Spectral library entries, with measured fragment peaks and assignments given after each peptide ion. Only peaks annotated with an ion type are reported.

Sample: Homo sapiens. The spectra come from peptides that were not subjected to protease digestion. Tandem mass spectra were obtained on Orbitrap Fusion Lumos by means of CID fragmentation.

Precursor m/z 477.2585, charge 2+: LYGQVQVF
788.429; 100% [b7] | 689.360; 47% [b6] | 561.303; 44% [b5]
393.212; 39% [y3] | 265.154; 37% [y2] | 492.281; 33% [y4]
166.086; 32% [y1] | 462.233; 26% [b4] | 771.405; 9% [b7-NH3]
672.336; 6% [b6-NH3] | 277.154; 5% [b2] | 249.159; 5% [a2]
544.276; 5% [b5-NH3] | 327.203; 2% [int VQV] | 375.201; 2% [y3-H2O]
434.237; 2% [a4] | 376.185; 2% [y3-NH3] | 334.178; 1% [b3]
136.076; 1% [Imm-Y]
How sure: 99%

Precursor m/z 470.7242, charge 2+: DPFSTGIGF
718.339; 100% [b7] | 223.107; 48% [y2] | 775.358; 34% [b8]
166.086; 12% [y1] | 494.259; 5% [y5] | 548.235; 5% [b5]
700.330; 4% [b7-H2O]
How sure: 95%

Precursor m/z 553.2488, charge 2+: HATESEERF
897.396; 100% [y7] | 451.230; 54% [y3] | 879.378; 43% [y7-H2O]
209.103; 43% [b2] | 796.343; 20% [y6] | 470.707; 17% [b8++]
421.181; 13% [b4-H2O]
How sure: 99%

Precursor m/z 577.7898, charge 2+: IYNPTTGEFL
764.381; 100% [y7] | 391.197; 66% [b3] | 876.408; 48% [b8]
690.345; 38% [b6] | 279.170; 33% [y2] | 589.296; 32% [b5]
1023.482; 30% [b9] | 465.233; 29% [y4] | 435.187; 16% [int TGEF]
277.154; 6% [b2] | 548.272; 4% [y5-H2O] | 334.137; 4% [int GEF]
How sure: 99%